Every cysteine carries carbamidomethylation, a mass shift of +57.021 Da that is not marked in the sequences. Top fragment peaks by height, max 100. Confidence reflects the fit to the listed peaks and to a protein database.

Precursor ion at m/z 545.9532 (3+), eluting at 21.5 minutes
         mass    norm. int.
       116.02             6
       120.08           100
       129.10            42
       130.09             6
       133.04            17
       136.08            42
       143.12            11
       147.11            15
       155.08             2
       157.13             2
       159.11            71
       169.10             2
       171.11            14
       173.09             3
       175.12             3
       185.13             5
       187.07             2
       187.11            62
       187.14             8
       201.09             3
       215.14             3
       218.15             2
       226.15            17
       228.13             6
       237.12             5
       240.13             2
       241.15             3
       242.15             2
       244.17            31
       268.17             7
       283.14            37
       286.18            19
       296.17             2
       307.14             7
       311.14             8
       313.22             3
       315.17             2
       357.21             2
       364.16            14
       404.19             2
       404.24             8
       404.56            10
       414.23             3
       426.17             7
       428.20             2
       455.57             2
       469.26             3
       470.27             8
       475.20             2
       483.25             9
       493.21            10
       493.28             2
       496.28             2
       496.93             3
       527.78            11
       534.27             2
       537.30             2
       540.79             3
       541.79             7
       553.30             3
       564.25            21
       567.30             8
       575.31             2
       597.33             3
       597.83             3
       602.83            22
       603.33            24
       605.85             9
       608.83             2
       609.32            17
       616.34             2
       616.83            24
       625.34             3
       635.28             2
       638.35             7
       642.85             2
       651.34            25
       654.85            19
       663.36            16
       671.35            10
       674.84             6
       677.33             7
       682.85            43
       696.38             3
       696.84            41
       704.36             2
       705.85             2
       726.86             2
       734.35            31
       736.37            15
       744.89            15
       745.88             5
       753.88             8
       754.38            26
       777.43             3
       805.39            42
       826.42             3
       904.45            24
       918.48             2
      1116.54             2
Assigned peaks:
120.08 immonium F
129.10 y1-H2O
130.09 y1-NH3
133.04 immonium C(cam)
136.08 immonium Y
147.11 y1
226.15 y2-H2O
244.17 y2
268.17 internal-PAV
283.14 a2
311.14 b2
404.24 y10+++
414.23 y7++
426.17 b3
483.25 b7++
496.93 y12+++
540.79 y9-NH3++
567.30 b9++
597.33 y10-NH3++
605.85 y10++
616.83 b10++
635.28 b5-H2O
654.85 y11-NH3++
663.36 y11++
671.35 y6
696.84 b11++
736.37 b12-H2O++
744.89 y12++
Peptide: FYDLNRRPAVCPK (confident)
Mods: only the fixed ones
Molecular formula: C73H114N22O19S
Monoisotopic mass: 1634.8351 Da
Bonds covered: 9 of 12
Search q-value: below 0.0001
Protein match: TIGR02300 family protein (CCNA_03705, A0A0H3CDT2)
Species: Caulobacter vibrioides
Measured neutral mass: 1634.838 Da

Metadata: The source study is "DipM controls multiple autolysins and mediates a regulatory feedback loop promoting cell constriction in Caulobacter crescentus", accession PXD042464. The sample was taken from Caulobacter vibrioides. Conditions of this sample: strain: NA1000 derivative; material: cells; extract: anti-FLAG co-immunoprecipitation after formaldehyde crosslinking. Digested with trypsin. The peptide ions were fragmented by HCD; the mass spectrometer was Q Exactive Plus.